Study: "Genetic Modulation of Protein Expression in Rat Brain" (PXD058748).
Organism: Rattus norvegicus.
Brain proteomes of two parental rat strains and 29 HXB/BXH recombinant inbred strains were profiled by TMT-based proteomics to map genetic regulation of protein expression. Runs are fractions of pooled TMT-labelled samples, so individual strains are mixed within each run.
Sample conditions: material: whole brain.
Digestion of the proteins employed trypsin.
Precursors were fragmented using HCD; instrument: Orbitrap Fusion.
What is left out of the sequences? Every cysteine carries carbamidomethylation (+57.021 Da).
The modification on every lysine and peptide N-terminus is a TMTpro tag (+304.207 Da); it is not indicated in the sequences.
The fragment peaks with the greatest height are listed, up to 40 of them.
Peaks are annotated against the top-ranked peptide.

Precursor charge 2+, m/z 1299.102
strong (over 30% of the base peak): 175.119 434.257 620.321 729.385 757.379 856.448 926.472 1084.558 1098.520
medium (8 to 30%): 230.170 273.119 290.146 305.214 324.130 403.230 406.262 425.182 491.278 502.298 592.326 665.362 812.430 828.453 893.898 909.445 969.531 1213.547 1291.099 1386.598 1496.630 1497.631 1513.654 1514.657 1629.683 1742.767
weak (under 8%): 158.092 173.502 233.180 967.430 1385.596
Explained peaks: [(175.12, "y_1 +R"), (290.15, "y_2 +D"), (403.23, "y_3 +I"), (502.30, "y_4 +V"), (665.36, "y_5 +Y"), (812.43, "y_6 +F"), (926.47, "y_7 +N"), (1098.52, "y_9 +GD"), (1213.55, "y_10 +D"), (1385.60, "y_12 +GD"), (1513.65, "y_13 +Q"), (434.26, "b_1 +E"), (491.28, "b_2 +G"), (620.32, "b_3 +E"), (757.38, "b_4 +H"), (856.45, "b_5 +V"), (969.53, "b_6 +I"), (1084.56, "b_7 +D"), (158.09, "y_1-NH3"), (273.12, "y_2-NH3"), (909.45, "y_7-NH3"), (1496.63, "y_13-NH3"), (406.26, "a_1"), (592.33, "a_3"), (729.39, "a_4"), (828.45, "a_5"), (324.13, "int GEH"), (425.18, "int NFY"), (305.21, "whole tag"), (1386.60, "y_12 isotope"), (1497.63, "y_13-NH3 isotope"), (1514.66, "y_13 isotope")]
Suggested sequence: EGEHVIDQGDDGDNFYVIDR - high
Modified residues: only the fixed ones; Chemical formula: C105[13C]7H166N28[15N]2O41; Intensity explained: 92%; Bonds covered: 17 of 19; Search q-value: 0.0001; Species: Rattus norvegicus; Precursor neutral mass: 2596.189 Da; Order not shown by the fragments: G9-D10, G12-D13